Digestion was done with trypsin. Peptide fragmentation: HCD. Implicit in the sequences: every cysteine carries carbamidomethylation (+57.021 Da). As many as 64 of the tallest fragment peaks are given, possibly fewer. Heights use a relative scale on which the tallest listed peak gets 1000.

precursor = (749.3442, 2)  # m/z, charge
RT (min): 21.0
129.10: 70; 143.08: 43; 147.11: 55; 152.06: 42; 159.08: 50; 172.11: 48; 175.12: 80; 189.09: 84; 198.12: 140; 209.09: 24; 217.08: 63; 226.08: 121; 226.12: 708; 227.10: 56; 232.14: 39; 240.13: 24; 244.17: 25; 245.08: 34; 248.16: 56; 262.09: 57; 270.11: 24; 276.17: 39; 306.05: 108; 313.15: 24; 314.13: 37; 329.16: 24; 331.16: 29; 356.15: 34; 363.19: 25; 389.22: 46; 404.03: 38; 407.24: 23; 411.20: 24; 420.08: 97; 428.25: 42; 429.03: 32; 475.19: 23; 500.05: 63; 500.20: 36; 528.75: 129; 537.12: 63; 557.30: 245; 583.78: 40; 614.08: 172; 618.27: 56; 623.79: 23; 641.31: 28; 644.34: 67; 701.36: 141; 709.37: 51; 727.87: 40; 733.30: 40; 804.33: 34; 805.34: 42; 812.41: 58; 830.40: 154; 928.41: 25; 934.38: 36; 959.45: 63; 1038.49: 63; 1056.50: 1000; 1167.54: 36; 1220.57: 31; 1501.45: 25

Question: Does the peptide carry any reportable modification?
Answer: No, none.

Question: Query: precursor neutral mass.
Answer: (m/z − 1.00728) × 2 = 1496.674 Da.

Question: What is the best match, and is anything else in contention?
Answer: {"SEPQPEEGSPAGGQK": "99%"}

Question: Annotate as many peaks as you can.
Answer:
* 129.10 = y1-H2O
* 147.11 = y1
* 189.09 = a2
* 198.12 = internal PQ-CO
* 209.09 = internal EP-H2O
* 217.08 = b2
* 226.12 = internal PQ
* 227.10 = internal EP
* 313.15 = internal GSPA
* 314.13 = b3
* 356.15 = internal PEE
* 389.22 = y4
* 411.20 = internal PAGGQ
* 500.20 = internal PEEGS
* 528.75 = y11++
* 557.30 = y6
* 583.78 = y12-H2O++
* 641.31 = y13++
* 644.34 = y7
* 701.36 = y8
* 830.40 = y9
* 959.45 = y10
* 1038.49 = y11-H2O
* 1056.50 = y11
* 1167.54 = y12-NH3

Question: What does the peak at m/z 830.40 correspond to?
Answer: At m/z 830.40 the ion is y9, which denotes the last 9 residues (EGSPAGGQK), charge 1+.

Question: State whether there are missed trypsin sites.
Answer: No.

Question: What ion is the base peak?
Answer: It is y11 at m/z 1056.50: the last 11 residues (PEEGSPAGGQK), charge 1+.